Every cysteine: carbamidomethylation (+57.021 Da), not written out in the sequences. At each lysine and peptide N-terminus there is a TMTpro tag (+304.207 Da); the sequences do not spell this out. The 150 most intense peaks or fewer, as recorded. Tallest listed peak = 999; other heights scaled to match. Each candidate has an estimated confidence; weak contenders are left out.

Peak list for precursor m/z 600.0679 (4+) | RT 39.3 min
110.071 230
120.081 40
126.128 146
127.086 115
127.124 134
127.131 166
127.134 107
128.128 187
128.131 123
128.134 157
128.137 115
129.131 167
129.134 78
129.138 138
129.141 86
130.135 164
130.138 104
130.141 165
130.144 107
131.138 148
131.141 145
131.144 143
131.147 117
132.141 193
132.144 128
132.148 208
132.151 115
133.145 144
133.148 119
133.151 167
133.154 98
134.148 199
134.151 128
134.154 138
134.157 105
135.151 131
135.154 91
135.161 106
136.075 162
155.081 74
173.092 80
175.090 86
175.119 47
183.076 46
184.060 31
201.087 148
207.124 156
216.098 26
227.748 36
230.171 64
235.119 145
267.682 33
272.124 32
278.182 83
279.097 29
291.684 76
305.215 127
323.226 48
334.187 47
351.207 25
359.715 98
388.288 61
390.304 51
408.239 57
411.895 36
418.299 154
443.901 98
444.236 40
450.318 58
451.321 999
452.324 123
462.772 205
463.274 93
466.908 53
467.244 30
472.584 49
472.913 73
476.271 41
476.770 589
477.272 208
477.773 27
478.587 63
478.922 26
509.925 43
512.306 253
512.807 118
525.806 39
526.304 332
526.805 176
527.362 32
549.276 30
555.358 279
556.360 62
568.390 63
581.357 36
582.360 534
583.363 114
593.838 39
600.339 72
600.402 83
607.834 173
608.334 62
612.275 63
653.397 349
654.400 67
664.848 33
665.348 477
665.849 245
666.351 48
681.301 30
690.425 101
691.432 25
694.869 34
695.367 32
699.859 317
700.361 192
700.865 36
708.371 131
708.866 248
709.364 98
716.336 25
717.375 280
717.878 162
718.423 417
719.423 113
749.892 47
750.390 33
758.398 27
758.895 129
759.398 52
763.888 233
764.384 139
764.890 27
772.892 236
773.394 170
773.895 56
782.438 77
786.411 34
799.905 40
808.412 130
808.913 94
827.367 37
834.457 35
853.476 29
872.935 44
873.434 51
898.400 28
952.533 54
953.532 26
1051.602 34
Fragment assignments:
- y1, 451.321
- b5(2+), 476.770
- y2, 582.360
- b8(2+), 665.348
- b3, 718.423
- y3, 653.397
- b6(2+), 526.304
- b9-H2O(2+), 699.859
- b2, 555.358
- b9(2+), 708.866
- b8(2+) 13C, 665.849
- b10(2+), 772.892
- b10-H2O(2+), 763.888
- Imm-H, 110.071
- b5(2+) 13C, 477.272
- reporter ion, 132.148
- reporter ion, 134.148
- reporter ion, 132.141
- b9-H2O(2+) 13C, 700.361
- reporter ion, 128.128
- b6(2+) 13C, 526.805
- b7(2+), 607.834
- b10(2+) 13C, 773.394
- reporter ion, 129.131
- reporter ion, 133.151
- reporter ion, 127.131
- reporter ion, 130.141
- reporter ion, 130.135
- Imm-Y, 136.075
- reporter ion, 128.134
- int PH-CO, 207.124
- b1, 418.299
- reporter ion, 131.138
- int AE, 201.087
- reporter ion, 126.128
- reporter ion, 131.141
- int PH, 235.119
- reporter ion, 133.145
- reporter ion, 131.144
- b10-H2O(2+) 13C, 764.384
- reporter ion, 129.138
- reporter ion, 134.154
- reporter ion, 127.124
- reporter ion, 135.151
- b11(2+), 808.412
- reporter ion, 132.144
- reporter ion, 134.151
- cleaved tag, 305.215
- reporter ion, 128.131
- y1 13C, 452.324
- reporter ion, 133.148
- reporter ion, 131.147
- reporter ion, 132.151
- reporter ion, 128.137
- y2 13C, 583.363
- b3 13C, 719.423
- reporter ion, 130.144
- reporter ion, 127.134
- reporter ion, 135.161
- reporter ion, 134.157
- reporter ion, 130.138
- a3, 690.425
- b3(2+), 359.715
- b9(2+) 13C, 709.364
- reporter ion, 133.154
- b8(3+), 443.901
- b11(2+) 13C, 808.913
- reporter ion, 135.154
- reporter ion, 129.141
- b2(2+), 278.182
- int AE-CO, 173.092
- reporter ion, 129.134
- y4, 782.438
- y2(2+), 291.684
- b9(3+), 472.913
- y3 13C, 654.400
- int PHVYD, 612.275
- b2 13C, 556.360
- b7(2+) 13C, 608.334
- b4(2+), 408.239
- b10(2+) 13C2, 773.895
- b5, 952.533
- a1, 390.304
- b12(2+) 13C, 873.434
- b8(2+) 13C2, 666.351
- int PHV, 334.187
- int AE-H2O, 183.076
- b12(2+), 872.935
- b11-NH3(2+), 799.905
- b8(3+) 13C, 444.236
- b9-H2O(2+) 13C2, 700.865
- b6, 1051.602
- a2, 527.362
- int AEA, 272.124
- int YD, 279.097
- y5, 853.476
- b5(2+) 13C2, 477.773
- b10-H2O(2+) 13C2, 764.890
- b5 13C, 953.532
- int SQ, 216.098
- b6(3+), 351.207
- a3 13C, 691.432
Proposed peptide: IHYPHVYDSQAEAMK
How sure: 99%
Mass error: -0.8 ppm | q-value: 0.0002 | Protein: Activating signal cointegrator 1 complex subunit 3 (ASCC3, Q8N3C0) | Neutral mass: 2396.242 Da

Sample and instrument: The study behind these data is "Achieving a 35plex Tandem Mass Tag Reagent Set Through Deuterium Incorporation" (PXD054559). Sample from Homo sapiens. Sample conditions: material: cells. enzyme=trypsin. Fragmentation type: HCD.